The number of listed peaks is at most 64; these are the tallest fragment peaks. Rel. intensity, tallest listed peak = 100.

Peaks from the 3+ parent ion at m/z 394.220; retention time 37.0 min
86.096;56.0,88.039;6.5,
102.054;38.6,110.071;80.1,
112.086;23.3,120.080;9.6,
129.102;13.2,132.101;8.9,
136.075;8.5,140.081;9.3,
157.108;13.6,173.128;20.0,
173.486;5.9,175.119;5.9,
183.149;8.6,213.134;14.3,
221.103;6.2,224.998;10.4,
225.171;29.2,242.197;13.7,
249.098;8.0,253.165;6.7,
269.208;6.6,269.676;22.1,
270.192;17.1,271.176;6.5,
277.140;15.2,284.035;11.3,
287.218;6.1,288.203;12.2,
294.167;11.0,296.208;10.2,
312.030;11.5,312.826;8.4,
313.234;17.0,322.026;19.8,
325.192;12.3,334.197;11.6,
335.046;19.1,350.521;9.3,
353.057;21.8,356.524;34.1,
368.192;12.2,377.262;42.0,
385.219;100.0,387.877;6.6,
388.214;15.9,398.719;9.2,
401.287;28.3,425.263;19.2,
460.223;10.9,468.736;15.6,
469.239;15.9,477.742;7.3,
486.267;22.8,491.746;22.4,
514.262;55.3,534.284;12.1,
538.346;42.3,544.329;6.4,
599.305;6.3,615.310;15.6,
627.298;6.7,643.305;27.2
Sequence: RLDEEHRLI
Probability: 0.99
Mods: none | Molecular formula: C50H85N17O16 | Calculated mass: 1179.6360 Da | Matched intensity: 58% | Measured neutral mass: 1179.638 Da | Order not shown by the fragments: R1-L2
Marked peaks: 86.10: immonium L/I, 88.04: immonium D, 102.05: immonium E, 110.07: immonium H, 112.09: immonium R-NH3, 132.10: y1, 242.20: a2, 253.17: b2-NH3, 269.68: y4++, 270.19: b2, 294.17: internal-HR, 325.19: y5-H2O++, 334.20: y5++, 368.19: b3-NH3, 385.22: b3, 388.21: precursor-H2O+++, 398.72: y6++, 401.29: y3, 460.22: b7-NH3++, 468.74: b7++, 469.24: b7++ 13C, 486.27: a4, 514.26: b4, 538.35: y4, 615.31: a5, 643.31: b5

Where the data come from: The analysed material came from Homo sapiens. Protease digestion: not performed. MS instrument: Orbitrap Fusion | fragmentation: HCD.